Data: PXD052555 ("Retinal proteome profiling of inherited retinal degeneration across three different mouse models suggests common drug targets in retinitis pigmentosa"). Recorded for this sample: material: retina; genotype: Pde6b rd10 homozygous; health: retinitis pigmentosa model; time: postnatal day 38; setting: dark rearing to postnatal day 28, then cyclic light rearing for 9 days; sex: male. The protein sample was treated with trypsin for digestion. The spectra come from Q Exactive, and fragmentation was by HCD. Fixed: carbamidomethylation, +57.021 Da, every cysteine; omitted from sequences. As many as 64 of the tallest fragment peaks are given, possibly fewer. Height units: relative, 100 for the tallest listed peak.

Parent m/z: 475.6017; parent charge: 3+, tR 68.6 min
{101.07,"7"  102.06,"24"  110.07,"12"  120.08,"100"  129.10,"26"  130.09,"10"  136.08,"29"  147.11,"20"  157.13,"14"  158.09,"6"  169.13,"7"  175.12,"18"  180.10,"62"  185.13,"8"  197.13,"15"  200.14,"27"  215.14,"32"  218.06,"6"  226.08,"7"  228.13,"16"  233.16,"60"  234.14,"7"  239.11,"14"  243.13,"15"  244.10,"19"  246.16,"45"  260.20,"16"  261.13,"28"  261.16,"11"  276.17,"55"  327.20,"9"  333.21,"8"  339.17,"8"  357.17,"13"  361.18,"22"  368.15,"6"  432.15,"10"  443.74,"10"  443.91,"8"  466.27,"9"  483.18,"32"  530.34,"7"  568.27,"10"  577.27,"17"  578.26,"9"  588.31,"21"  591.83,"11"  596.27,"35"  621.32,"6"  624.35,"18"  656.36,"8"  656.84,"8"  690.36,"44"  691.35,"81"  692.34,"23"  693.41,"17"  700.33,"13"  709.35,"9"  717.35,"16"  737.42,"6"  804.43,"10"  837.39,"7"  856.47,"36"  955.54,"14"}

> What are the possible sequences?
LENLVYYNRLK, probability 0.99

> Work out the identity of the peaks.
102.06	E immonium
129.10	y1-H2O
130.09	y1-NH3
136.08	Y immonium
147.11	y1
200.14	y3-NH3++
215.14	a2
243.13	b2
260.20	y2
327.20	NLV internal
339.17	b3-H2O
357.17	b3
530.34	y4
591.83	y9++
656.36	y10++
693.41	y5
856.47	y6
955.54	y7

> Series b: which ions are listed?
b2 and b3.

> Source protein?
CaM kinase-like vesicle-associated protein (Camkv, Q3UHL1), residues 148 to 158.

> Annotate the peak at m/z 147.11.
Identity of m/z 147.11: y1 - the last residue (K), charge 1+.